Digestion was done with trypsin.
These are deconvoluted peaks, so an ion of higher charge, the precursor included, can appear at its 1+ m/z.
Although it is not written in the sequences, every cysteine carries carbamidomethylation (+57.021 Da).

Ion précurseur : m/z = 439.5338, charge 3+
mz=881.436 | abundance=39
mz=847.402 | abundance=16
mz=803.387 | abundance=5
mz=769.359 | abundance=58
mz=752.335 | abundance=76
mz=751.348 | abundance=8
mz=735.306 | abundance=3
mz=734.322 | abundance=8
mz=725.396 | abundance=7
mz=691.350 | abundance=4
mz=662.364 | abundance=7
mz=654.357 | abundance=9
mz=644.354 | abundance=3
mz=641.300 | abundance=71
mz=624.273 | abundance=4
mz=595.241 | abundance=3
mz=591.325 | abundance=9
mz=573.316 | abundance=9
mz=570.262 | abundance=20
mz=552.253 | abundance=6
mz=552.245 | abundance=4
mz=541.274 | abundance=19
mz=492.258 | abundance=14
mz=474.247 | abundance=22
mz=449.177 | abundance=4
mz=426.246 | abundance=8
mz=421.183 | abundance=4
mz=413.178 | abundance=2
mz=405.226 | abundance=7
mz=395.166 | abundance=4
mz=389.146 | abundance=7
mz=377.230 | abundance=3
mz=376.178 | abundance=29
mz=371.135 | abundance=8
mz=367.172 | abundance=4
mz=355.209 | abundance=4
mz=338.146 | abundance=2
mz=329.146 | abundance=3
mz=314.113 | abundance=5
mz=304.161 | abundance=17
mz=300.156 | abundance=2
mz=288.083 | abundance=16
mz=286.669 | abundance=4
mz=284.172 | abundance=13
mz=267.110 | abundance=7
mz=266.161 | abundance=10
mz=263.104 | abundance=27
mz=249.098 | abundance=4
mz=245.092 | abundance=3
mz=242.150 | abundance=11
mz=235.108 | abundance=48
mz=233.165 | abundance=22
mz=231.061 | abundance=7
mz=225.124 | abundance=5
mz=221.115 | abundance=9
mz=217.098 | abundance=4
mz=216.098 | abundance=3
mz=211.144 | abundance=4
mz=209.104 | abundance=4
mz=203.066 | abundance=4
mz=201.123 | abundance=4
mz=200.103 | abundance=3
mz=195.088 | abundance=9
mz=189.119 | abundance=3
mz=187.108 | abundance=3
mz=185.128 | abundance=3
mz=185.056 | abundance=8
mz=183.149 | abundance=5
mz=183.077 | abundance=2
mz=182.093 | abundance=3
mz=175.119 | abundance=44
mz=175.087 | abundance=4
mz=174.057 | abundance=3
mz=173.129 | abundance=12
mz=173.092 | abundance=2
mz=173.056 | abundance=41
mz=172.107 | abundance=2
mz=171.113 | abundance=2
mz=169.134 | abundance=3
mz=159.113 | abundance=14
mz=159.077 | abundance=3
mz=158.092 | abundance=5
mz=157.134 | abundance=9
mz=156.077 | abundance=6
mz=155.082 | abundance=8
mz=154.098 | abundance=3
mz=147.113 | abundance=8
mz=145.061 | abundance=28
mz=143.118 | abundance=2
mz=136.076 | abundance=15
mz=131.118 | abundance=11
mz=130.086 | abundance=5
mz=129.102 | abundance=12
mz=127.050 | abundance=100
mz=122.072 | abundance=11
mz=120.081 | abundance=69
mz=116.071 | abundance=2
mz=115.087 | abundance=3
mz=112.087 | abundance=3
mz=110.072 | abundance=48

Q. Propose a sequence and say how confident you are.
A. GDDFIQAEHER (99%)

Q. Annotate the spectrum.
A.
752.335,y6-NH3
641.300,y5
120.081,F immonium
769.359,y6
235.108,internal DF-CO
110.072,H immonium
175.119,y1
173.056,b2
376.178,y6-H2O 2+
145.061,a2
263.104,internal DF
570.262,y4
304.161,y2
288.083,b3
242.150,internal IQ
221.115,y3 2+
751.348,y6-H2O
231.061,internal DD
267.110,internal EH
552.253,y4-H2O
158.092,y1-NH3
203.066,internal DD-CO
249.098,internal EH-H2O
624.273,y5-NH3
112.087,R-NH3 immonium
200.103,internal QA
329.146,internal QAE
172.107,internal QA-CO
338.146,internal AEH

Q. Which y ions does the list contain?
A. y1, y2, y3, y4, y5 and y6.

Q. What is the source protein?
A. Endoplasmic reticulum resident protein 29 (LOC118275131, A0A2H1WVK2, Spodoptera frugiperda), residues 201 to 211.

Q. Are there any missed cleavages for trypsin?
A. None present.

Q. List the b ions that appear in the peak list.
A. b2 and b3.